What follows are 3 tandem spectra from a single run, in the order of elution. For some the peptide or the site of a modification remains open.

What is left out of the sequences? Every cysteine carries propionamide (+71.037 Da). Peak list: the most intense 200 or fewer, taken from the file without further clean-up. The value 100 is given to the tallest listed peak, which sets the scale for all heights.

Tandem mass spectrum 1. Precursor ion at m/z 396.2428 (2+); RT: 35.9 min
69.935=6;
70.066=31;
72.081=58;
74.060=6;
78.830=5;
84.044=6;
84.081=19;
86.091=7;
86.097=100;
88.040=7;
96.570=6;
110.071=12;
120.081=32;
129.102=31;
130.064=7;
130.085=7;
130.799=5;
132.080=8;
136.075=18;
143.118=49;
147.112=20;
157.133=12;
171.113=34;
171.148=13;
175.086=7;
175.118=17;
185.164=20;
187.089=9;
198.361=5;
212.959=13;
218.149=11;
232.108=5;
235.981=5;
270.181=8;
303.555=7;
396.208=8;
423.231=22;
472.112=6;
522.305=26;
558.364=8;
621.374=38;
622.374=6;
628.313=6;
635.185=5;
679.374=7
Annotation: y1 175.118; y3 423.231; y4 522.305; y5 621.374; b2 171.113; b3 270.181; a2 143.118; imm. V 72.081; imm. T 74.060; imm. F 120.081; y5 M+1 622.374
Putative peptide: AVVVFTR
How sure: low, 50%
Other candidates: something unlisted (low, 50%)
Measured neutral mass: 790.471 Da

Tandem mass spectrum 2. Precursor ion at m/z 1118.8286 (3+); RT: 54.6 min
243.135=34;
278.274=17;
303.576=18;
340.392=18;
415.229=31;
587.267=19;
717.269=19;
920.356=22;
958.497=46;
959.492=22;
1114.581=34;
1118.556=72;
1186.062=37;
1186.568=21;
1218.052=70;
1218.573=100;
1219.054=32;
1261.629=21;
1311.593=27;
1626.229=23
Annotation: y5 415.229; y10 958.497; y12 1114.581; y13 1261.629; y23^2 1218.052; b2 243.135; b8 920.356; y23-CH4SO^2 1186.062; b6-NH3 717.269; y10 M+1 959.492; y23-CH4SO^2 M+1 1186.568
Putative peptide: IEFDNDADPSSESKEDQWM[+15.9949]GVTVQSQGPGGK
How sure: low, 60%
Other candidates: something unlisted (low, 40%)
Measured neutral mass: 3353.464 Da

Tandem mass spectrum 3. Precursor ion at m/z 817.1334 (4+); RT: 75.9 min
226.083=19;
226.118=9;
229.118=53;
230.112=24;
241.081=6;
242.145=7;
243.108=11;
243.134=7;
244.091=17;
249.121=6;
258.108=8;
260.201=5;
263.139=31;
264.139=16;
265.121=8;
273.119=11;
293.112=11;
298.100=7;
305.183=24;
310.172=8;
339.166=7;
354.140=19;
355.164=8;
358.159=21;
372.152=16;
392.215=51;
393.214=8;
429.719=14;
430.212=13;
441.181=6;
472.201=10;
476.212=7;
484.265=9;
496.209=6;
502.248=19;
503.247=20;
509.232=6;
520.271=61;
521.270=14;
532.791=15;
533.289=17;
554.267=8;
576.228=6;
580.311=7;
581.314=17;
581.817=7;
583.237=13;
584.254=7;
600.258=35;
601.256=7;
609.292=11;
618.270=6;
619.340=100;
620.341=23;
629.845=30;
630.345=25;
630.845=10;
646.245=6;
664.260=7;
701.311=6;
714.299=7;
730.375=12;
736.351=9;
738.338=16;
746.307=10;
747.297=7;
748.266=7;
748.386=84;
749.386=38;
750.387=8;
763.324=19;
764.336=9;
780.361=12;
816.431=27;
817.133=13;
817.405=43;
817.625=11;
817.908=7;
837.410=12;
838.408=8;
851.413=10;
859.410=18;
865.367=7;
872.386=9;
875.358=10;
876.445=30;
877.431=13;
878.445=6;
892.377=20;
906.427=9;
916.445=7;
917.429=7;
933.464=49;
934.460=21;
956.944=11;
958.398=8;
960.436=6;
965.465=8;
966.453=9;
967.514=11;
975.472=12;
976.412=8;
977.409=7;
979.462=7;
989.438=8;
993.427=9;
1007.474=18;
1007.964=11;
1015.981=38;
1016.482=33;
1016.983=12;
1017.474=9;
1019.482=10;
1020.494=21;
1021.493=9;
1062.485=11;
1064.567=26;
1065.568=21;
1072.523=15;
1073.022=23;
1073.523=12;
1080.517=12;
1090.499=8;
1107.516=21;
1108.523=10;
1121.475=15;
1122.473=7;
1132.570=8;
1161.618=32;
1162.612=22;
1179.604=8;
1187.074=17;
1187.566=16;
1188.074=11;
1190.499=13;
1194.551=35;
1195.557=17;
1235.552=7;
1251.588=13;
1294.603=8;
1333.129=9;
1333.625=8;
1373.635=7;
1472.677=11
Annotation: none
Putative peptide: not identified
Measured neutral mass: 3264.504 Da
Seems to contain ions of: DIENQYETQITQIEHEVSSSGQEVQSSAK, charge 4, m/z 816.88; its peaks: b2 229.118; y3 305.183; b3 358.159; y4 392.215; b4 472.201; y5 520.271; b5 600.258; y6 619.340; y7 748.386; b6 763.324; y8 876.445; y9 933.464; y10 1020.494; b9 1121.475

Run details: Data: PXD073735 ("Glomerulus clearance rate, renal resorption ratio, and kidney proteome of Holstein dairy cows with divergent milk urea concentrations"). Taxon: Bos taurus. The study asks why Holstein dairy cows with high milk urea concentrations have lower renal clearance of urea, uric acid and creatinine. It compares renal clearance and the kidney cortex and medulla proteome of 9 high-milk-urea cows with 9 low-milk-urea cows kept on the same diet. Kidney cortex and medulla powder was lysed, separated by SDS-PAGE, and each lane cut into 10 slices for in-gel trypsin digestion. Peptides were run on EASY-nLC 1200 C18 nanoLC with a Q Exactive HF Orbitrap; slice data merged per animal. Sample conditions: strain: German Holstein; material: kidney cortex and medulla; medium: total mixed ration, 15% crude protein. Digestion was done with trypsin. Spectra from Q Exactive HF.